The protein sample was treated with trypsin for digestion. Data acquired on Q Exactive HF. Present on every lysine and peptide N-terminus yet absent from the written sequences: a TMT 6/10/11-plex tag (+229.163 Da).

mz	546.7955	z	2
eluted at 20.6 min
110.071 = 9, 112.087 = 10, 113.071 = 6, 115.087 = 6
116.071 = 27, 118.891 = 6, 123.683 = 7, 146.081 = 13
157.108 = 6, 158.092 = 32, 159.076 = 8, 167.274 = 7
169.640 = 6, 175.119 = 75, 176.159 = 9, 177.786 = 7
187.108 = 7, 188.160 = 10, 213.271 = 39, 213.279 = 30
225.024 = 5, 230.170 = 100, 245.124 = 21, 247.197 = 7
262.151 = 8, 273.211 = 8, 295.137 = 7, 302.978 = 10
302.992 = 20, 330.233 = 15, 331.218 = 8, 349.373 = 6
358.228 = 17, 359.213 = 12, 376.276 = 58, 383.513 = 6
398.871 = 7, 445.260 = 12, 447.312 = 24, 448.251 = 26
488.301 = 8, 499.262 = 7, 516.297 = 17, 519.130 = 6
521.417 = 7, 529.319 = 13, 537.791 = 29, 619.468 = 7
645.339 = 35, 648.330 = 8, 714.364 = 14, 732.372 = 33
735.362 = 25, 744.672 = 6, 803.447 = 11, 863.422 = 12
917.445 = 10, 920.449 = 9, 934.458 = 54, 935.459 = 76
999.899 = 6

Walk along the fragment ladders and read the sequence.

The precursor appears at m/z 546.7955 with charge 2+; its neutral mass is 1091.576 Da.

y-ion series, C-terminus onward, starting at 19.018 (water plus a proton):
y1 175.119: +156.101 = R
y2 262.151: +87.032 = S
y4 448.251: +186.100 = a gap, perhaps S + V
y6 648.330: +200.079 = a gap, perhaps A + E, or C + P
y7 735.362: +87.032 = S
Step from the last y ion to MH+: 357.22 = Q with the terminal +229.16

Stepping through the b ions from the N-terminus, beginning from a proton (1.007):
b1 358.228: +357.221 = Q with the terminal +229.16
b2 445.260: +87.032 = S
b3 516.297: +71.037 = A
b4 645.339: +129.042 = E
b5 732.372: +87.033 = S
Taking water and the last b ion from MH+ leaves 342.20 = a gap (residues unknown)

The complement of y 262.151 lies 99.07 from b 732.372: V

matched_peptide = QSAESVSR; calculated_mass = 1091.577 Da.

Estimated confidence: confident, 99%
Explained peaks: tag ion (230.17); y1 (175.12); b4 (645.34); b5 (732.37); y1-NH3 (158.09); parent-H2O^2+ (537.79); y4 (448.25); y7 (735.36); y2-NH3 (245.12); b3 (516.30); b1 (358.23); a1 (330.23); b5-H2O (714.36); b2 (445.26); Imm-R-NH3 (112.09); a3 (488.30); y6 (648.33); y2 (262.15); y1-H2O (157.11)